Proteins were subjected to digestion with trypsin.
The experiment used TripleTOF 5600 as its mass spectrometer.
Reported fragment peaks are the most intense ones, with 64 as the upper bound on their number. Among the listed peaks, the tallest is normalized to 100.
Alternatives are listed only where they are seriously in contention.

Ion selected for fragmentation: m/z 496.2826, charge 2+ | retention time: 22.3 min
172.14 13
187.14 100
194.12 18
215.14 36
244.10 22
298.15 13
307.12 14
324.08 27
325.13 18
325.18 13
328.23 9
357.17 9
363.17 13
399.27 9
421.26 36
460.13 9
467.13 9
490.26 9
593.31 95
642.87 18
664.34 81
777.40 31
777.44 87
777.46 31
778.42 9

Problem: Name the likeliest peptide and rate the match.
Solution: TLLAGDFVR
Probability: 0.98

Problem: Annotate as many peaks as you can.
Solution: y3 421.26, y5 593.31, y7 777.44, b2 215.14, b3 328.23, b4 399.27, internal AGD 244.10

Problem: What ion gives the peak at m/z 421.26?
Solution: Ion: y3. m/z: 421.26. Corresponds to the last 3 residues (FVR), charge 1+.

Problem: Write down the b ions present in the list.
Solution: b2, b3 and b4.